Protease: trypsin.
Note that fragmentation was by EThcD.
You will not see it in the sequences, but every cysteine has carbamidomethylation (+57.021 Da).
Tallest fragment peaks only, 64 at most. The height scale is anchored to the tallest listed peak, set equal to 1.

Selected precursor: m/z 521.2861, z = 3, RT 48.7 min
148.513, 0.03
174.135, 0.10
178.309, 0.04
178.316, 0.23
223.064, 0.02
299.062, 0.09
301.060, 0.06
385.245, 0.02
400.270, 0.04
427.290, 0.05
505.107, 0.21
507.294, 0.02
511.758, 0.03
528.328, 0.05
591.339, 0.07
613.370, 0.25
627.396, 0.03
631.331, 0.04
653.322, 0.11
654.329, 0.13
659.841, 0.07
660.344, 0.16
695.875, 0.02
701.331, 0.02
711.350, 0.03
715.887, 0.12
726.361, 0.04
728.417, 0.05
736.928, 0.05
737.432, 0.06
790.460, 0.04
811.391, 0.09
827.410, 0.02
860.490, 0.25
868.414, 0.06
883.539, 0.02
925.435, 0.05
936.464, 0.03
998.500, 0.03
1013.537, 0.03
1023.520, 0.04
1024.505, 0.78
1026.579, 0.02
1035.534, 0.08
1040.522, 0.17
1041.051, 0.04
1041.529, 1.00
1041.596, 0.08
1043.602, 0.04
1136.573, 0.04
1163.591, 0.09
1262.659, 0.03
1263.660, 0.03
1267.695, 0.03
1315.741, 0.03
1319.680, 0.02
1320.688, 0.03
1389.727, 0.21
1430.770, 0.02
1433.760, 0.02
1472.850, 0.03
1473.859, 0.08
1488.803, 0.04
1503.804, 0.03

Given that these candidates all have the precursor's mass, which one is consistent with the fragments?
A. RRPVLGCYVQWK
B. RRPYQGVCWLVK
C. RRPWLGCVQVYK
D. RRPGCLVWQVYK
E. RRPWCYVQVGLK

Answer: E, RRPWCYVQVGLK.

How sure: 99%
Fragment ions:
400.270: z(4)
528.328: z(5)
627.396: z(6)
790.460: z(7)
1136.573: z(9)
1389.727: z(11)
174.135: c(1)
427.290: c(3)
613.370: c(4)
936.464: c(6)
1035.534: c(7)
1163.591: c(8)
1262.659: c(9)
1319.680: c(10)
660.344: c(10) 2+
1263.660: c(9) isotope
1320.688: c(10) isotope